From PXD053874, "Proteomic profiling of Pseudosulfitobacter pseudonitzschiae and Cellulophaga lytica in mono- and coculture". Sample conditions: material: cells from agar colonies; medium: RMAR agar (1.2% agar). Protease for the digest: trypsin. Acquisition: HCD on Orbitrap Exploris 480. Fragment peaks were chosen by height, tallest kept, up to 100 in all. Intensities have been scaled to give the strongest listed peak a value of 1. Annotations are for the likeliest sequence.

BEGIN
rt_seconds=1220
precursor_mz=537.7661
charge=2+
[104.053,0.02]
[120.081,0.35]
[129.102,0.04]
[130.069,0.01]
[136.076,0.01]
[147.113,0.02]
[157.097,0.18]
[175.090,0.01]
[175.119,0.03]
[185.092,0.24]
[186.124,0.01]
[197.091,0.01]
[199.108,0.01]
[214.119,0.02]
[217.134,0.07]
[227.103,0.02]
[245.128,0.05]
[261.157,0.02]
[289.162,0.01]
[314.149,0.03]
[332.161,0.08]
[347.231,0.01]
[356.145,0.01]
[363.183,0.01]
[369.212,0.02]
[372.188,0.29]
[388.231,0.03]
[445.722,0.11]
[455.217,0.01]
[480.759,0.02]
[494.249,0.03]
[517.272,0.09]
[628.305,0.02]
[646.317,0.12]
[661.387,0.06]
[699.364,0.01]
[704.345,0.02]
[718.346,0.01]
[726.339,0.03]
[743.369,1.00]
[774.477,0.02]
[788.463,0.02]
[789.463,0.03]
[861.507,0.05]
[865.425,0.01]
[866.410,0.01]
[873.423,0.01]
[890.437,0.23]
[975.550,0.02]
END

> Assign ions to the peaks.
120.081 [Imm-F] | 157.097 [a2] | 175.119 [y1] | 185.092 [b2] | 199.108 [int. PE-CO] | 217.134 [int. PF-CO] | 227.103 [int. PE] | 245.128 [int. PF] | 289.162 [y2] | 314.149 [b3-H2O] | 332.161 [b3] | 356.145 [int. PEE] | 363.183 [y6-H2O²⁺] | 372.188 [y6²⁺] | 388.231 [y3] | 445.722 [y7²⁺] | 455.217 [int. PEEV] | 494.249 [y8²⁺] | 517.272 [y4] | 628.305 [y5-H2O] | 646.317 [y5] | 726.339 [y6-NH3] | 743.369 [y6] | 890.437 [y7]

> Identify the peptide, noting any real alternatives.
SPFPEEVNR
Confidence: very high, 99%
Likely interfering peptide: VNSISNITVK, charge 2, m/z 537.81; its peaks: 147.113 [y1] | 214.119 [b2] | 347.231 [y3] | 661.387 [y6] | 774.477 [y7] | 861.507 [y8] | 975.550 [y9]